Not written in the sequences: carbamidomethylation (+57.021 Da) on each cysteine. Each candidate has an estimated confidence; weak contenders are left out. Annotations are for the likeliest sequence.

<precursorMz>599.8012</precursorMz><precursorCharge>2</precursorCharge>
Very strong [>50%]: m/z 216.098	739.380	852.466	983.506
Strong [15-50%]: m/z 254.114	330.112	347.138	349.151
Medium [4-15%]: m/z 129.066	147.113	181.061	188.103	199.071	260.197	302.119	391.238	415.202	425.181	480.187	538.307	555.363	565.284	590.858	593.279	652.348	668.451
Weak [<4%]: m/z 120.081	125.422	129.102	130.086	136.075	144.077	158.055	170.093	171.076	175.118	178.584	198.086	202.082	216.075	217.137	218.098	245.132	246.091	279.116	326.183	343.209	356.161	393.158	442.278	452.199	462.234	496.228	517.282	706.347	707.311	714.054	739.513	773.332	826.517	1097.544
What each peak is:
- y6, 739.380
- b2, 216.098
- y7, 852.466
- y8, 983.506
- internal SNF, 349.151
- b3, 347.138
- b3-NH3, 330.112
- internal SNFM, 480.187
- y2, 260.197
- y1, 147.113
- y3, 391.238
- y5, 652.348
- a2, 188.103
- b2-NH3, 199.071
- y4, 538.307
- internal ML-CO, 217.137
- internal SN, 202.082
- y1-NH3, 130.086
- y1-H2O, 129.102
- internal NM-CO, 218.098
- b2-H2O, 198.086
- internal ML, 245.132
- y9, 1097.544
- immonium F, 120.081
- internal NM, 246.091
- internal NFM, 393.158
- internal LSNF, 462.234
- internal FM, 279.116
Best match: TNMLSNFMIK (0.99)
PTMs: none | Calculated mass: 1197.5886 Da | Mass error: -0.6 ppm | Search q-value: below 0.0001 | Precursor neutral mass: 1197.588 Da | Order not shown by the fragments: none

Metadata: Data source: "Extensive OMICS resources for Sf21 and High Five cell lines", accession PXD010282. Species listed for the study: Spodoptera frugiperda and Trichoplusia ni. Sample details: strain: High Five; material: cells; extract: tryptic peptides, high pH reversed-phase prefractionated; method: MaxQuant Andromeda peak list, HCD FTMS. Proteolysis was carried out with trypsin. The software merged each recognised isotope cluster into one peak at charge 1.